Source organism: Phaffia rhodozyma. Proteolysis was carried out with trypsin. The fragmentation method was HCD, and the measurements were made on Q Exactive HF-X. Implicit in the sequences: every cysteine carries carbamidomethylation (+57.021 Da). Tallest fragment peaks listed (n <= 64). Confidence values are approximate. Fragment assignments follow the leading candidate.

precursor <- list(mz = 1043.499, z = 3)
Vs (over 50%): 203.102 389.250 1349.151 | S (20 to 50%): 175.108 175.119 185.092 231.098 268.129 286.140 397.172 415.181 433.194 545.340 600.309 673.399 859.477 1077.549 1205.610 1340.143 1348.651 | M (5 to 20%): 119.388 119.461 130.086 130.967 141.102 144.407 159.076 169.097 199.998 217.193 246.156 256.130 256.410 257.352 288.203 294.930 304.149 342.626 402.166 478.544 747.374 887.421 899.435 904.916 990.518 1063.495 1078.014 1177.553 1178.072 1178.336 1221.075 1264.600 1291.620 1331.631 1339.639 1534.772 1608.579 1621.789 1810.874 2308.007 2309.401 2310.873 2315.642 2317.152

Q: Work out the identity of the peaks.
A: y1 175.119; y2 288.203; y3 389.250; y5 545.340; y6 673.399; y7 859.477; y8 990.518; y9 1077.549; y10 1205.610; y12 1534.772; y22++ 1264.600; y24++ 1348.651; b2 203.102; b3 304.149; b4 433.194; y23-NH3++ 1291.620; y24-H2O++ 1339.639; y24-NH3++ 1340.143; b2-H2O 185.092; b3-H2O 286.140; b4-H2O 415.181; a2 175.108; internal PA-CO 141.102; internal AS 159.076; internal PA 169.097; internal TE 231.098; internal PAS 256.130; y24++ 13C 1349.151

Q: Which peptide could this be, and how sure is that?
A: TTTEPASSSITENSTSSK(+114.04)QSMWQGVTIR
Conf.: very high

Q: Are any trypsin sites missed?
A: Zero.

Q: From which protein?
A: Uncharacterized protein (A0A0F7SH30), residues 413 to 440.